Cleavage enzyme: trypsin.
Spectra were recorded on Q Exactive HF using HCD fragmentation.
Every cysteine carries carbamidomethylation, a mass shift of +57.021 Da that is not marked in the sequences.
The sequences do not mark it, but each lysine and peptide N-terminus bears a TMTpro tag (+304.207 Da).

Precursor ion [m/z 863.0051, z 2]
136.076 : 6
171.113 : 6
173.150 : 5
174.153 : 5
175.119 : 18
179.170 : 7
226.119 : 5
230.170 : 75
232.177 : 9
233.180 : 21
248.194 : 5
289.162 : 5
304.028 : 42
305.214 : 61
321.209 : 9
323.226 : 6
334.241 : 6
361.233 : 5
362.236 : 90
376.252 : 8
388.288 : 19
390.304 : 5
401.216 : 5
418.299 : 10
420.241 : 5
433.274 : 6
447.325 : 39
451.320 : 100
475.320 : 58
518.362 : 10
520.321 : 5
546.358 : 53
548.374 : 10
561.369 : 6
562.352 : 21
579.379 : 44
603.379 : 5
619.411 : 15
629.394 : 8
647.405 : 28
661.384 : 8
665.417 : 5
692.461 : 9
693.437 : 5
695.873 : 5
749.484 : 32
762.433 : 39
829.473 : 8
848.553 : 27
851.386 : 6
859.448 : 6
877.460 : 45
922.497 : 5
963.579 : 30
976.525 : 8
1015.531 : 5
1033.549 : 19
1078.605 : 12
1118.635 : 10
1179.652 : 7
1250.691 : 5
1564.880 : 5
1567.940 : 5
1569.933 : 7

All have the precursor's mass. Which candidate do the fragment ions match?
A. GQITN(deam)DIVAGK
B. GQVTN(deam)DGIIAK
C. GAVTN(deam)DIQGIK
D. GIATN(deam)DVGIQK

GIATN(deam)DVGIQK (D). Matched b and y fragment ions: 4 for A, 2 for B, 5 for C and 17 for D.

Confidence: near certain
Fragment ions: 451.320 [y1], 362.236 [b1], 305.214 [tag ion], 475.320 [b2], 546.358 [b3], 877.460 [b6], 579.379 [y2], 762.433 [b5], 447.325 [a2], 749.484 [y4], 963.579 [y6], 647.405 [b4], 848.553 [y5], 562.352 [y2-NH3], 1033.549 [b8], 619.411 [a4], 1078.605 [y7], 518.362 [a3], 692.461 [y3], 629.394 [b4-H2O], 976.525 [b7], 1179.652 [y8], 334.241 [a1], 859.448 [b6-H2O], 171.113 [internal-GI], 561.369 [y2-H2O], 1250.691 [y9], 1015.531 [b8-H2O]